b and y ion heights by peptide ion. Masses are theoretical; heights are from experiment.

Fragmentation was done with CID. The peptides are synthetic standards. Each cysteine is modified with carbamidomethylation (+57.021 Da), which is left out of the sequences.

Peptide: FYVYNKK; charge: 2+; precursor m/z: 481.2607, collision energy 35
311.139 33 b2
326.195 2 y5++
389.251 4 y3
407.727 11 y6++
410.207 5 b3
552.314 34 y4
651.382 100 y5
814.446 10 y6
815.409 3 b6

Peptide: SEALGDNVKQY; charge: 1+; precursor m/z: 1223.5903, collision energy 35
401.203 1 b4
438.235 14 y3
537.303 7 y4
573.251 3 b6
651.346 16 y5
687.294 5 b7
766.373 4 y6
786.363 49 b8
823.394 16 y7
914.458 12 b9
936.479 16 y8
1007.516 37 y9
1042.516 100 b10

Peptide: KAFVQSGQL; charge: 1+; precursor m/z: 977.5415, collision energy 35
317.182 1 y3
347.208 6 b3
404.214 13 y4
446.276 45 b4
532.273 55 y5
574.335 51 b5
631.341 41 y6
661.367 42 b6
718.388 51 b7
778.409 14 y7
846.447 100 b8
849.446 22 y8

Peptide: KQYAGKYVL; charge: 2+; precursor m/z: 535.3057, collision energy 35
231.170 9 y2
257.161 6 b2
261.668 1 y4++
274.645 2 b5++
338.692 2 b6++
394.234 3 y3
420.224 22 b3
469.758 100 b8++
471.258 4 y8++
491.261 18 b4
522.329 2 y4
548.283 7 b5
579.350 9 y5
650.387 12 y6
676.378 29 b6
813.451 36 y7
839.441 10 b7
938.509 4 b8
941.509 22 y8

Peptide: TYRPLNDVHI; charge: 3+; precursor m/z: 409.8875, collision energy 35
132.102 5 y1
211.113 2 b3++
265.118 10 b2
269.161 3 y2
299.153 3 y5++
316.182 5 b5++
355.695 1 y6++
368.229 13 y3
373.203 10 b6++
404.222 23 y7++
421.219 4 b3
430.717 10 b7++
482.272 100 y8++
483.256 14 y4
548.780 10 b9++
563.804 34 y9++
597.299 11 y5
631.356 18 b5

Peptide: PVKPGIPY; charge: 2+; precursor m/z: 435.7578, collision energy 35
182.081 5 y1
197.128 9 b2
279.134 100 y2
325.223 8 b3
345.221 13 b7++
422.276 2 b4
546.292 11 y5
592.382 81 b6
674.387 34 y6
689.434 2 b7
773.456 7 y7

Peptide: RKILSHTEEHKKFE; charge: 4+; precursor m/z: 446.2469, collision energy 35
148.060 6 y1
199.647 2 b3++
245.826 2 b6+++
256.189 4 b4++
276.163 4 y4++
285.203 11 b2
295.129 8 y2
299.705 2 b5++
322.522 1 b8+++
344.692 100 y5++
349.842 3 y8+++
365.537 2 b9+++
368.235 34 b6++
395.528 24 y9+++
398.287 12 b3
409.214 24 y6++
411.223 14 b10+++
418.759 17 b7++
423.224 13 y3
424.539 17 y10+++
453.921 7 b11+++
462.233 6 y11+++
473.735 4 y7++
483.280 34 b8++
496.620 24 b12+++
499.928 8 y12+++
511.371 8 b4
524.259 38 y8++
542.626 6 y13+++
545.642 43 b13+++
547.801 49 b9++
551.319 47 y4
592.788 20 y9++
598.404 5 b5
616.331 20 b10++
636.304 24 y10++
680.378 6 b11++
688.378 3 y5
692.846 5 y11++
735.462 3 b6
744.426 2 b12++
749.388 2 y12++
817.420 2 y6
1047.510 1 y8

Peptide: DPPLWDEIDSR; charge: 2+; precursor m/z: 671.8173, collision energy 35
213.087 5 b2
262.151 20 y2
310.140 10 b3
377.178 8 y3
423.224 26 b4
490.262 6 y4
565.777 100 y9++
609.303 24 b5
614.304 48 y10++
619.305 14 y5
724.330 8 b6
734.332 43 y6
853.373 5 b7
920.411 65 y7
966.457 12 b8
1033.495 14 y8
1081.484 21 b9
1130.548 66 y9
1168.516 2 b10

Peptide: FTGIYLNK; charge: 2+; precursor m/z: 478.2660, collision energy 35
147.113 1 y1
249.123 30 b2
261.156 4 y2
306.145 2 b3
374.240 6 y3
404.732 2 y7++
419.229 8 b4
537.303 25 y4
582.292 3 b5
650.387 5 y5
695.376 3 b6
707.409 100 y6
808.456 9 y7
809.419 6 b7

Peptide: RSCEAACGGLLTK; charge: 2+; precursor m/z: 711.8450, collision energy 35
244.140 5 b2
248.160 23 y2
338.148 2 b6++
361.245 16 y3
404.171 3 b3
410.223 2 y8++
445.742 3 y9++
446.674 3 b8++
474.329 5 y4
475.184 18 b9++
510.263 5 y10++
531.350 16 y5
533.214 26 b4
588.372 25 y6
590.278 3 y11++
604.251 18 b5
633.794 7 y12++
638.792 23 b12++
675.288 33 b6
748.402 13 y7
819.439 10 y8
835.319 23 b7
890.476 21 y9
892.340 11 b8
949.361 64 b9
1019.519 3 y10
1062.446 97 b10
1175.530 100 b11
1179.550 3 y11
1266.582 10 y12
1276.577 34 b12

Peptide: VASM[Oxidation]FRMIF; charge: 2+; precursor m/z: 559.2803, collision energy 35
420.199 11 b7++
474.228 33 y7++
476.741 100 b8++
839.390 33 b7
947.448 22 y7
952.474 33 b8

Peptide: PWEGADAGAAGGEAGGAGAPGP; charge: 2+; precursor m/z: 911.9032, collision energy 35
284.139 2 b2
341.182 60 y4
398.203 9 y5
413.182 4 b3
469.241 9 y6
470.203 3 b4
526.262 2 y7
541.241 5 b5
583.283 4 y8
654.321 15 y9
656.267 10 b6
727.305 13 b7
783.363 5 y10
784.326 6 b8
840.385 14 y11
855.363 30 b9
897.406 9 y12
926.400 5 b10
968.443 25 y13
983.422 9 b11
1039.480 10 y14
1040.443 3 b12
1096.502 12 y15
1167.539 5 y16
1169.486 18 b13
1240.523 7 b14
1282.566 7 y17
1297.544 2 b15
1354.566 16 b16
1410.624 5 y19
1425.603 14 b17
1482.624 100 b18

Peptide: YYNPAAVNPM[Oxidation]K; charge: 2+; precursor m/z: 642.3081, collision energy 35
294.148 2 y2
327.134 32 b2
373.697 2 y7++
391.201 13 y3
422.223 7 y8++
441.177 38 b3
479.245 32 y9++
505.244 35 y4
538.230 1 b4
560.776 4 y10++
604.312 15 y5
609.267 5 b5
675.349 14 y6
680.304 7 b6
746.387 4 y7
779.372 19 b7
843.439 100 y8
893.415 6 b8
957.482 45 y9
990.468 3 b9
1120.546 2 y10
1137.503 2 b10